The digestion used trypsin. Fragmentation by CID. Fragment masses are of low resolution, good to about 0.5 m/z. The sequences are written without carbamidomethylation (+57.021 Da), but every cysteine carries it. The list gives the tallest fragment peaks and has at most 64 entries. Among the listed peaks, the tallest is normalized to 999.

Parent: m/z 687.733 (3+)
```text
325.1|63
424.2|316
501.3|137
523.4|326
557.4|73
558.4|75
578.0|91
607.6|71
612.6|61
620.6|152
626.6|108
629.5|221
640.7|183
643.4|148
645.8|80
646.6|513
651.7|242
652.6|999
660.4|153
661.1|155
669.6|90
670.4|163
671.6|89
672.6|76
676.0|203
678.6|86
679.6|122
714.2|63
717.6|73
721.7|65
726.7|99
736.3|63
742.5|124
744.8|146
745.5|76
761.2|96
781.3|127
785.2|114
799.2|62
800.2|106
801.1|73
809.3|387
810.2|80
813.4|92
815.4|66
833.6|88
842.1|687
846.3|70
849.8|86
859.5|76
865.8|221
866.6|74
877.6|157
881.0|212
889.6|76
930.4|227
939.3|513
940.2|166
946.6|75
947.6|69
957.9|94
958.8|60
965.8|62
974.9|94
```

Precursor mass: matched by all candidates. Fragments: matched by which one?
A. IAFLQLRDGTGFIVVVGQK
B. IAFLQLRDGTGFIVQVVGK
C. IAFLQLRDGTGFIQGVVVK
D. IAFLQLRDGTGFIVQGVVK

C
Counting the matched b and y ions gives 13 for A, 13 for B, 15 for C and 13 for D.

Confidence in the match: very high
Labelled peaks:
  501.3 y5
  629.5 y6
  742.5 y7
  889.6 y8
  946.6 y9
  744.8 y14(2+)
  865.8 y16(2+)
  939.3 y17(2+)
  626.6 y17(3+)
  974.9 y18(2+)
  558.4 b10(2+)
  660.4 b12(2+)
  781.3 b14(2+)
  809.3 y15(2+) or b15(2+)